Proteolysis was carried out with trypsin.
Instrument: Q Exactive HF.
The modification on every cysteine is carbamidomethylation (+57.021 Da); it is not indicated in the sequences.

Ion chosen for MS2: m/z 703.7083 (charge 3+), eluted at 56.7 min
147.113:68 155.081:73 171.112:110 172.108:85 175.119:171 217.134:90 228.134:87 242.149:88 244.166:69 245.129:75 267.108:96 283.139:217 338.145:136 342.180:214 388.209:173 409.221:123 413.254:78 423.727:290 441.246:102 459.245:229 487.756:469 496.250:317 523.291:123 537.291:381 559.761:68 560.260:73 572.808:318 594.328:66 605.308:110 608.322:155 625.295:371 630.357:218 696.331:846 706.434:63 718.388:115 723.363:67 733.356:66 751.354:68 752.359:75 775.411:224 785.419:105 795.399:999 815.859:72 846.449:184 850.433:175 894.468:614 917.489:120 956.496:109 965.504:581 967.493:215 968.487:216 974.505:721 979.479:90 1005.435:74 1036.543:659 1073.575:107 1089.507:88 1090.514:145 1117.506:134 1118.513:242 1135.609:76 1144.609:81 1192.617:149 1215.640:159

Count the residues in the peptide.
Its length is 22 residues.

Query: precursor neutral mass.
The expression (m/z − 1.00728) × 3 evaluates to 2108.103 Da.

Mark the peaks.
  175.119 y1 +R
  409.221 y3 +YA
  496.250 y4 +S
  625.295 y5 +E
  696.331 y6 +A
  795.399 y7 +V
  894.468 y8 +V
  965.504 y9 +A
  1036.543 y10 +A
  1135.609 y11 +V
  267.108 b2 +EH
  338.145 b3 +A
  605.308 b6 +PVA
  718.388 b7 +L
  775.411 b8 +G
  388.209 b8++
  846.449 b9 +A
  423.727 b9++
  917.489 b10 +A
  459.245 b10++
  974.505 b11 +G
  487.756 b11++
  1073.575 b12 +V
  537.291 b12++
  1144.609 b13 +A
  572.808 b13++
  1215.640 b14 +A
  608.322 b14++
  956.496 b11-H2O
  171.112 internal-VA
  228.134 internal-AGV
  242.149 internal-ALG

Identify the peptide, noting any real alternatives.
* EHAPVALGAAGVAAVVAESYAR - good, 95%

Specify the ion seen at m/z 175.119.
That's y1 at m/z 175.119, in other words the last residue (R), charge 1+.

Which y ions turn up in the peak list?
y1, y3, y4, y5, y6, y7, y8, y9, y10 and y11.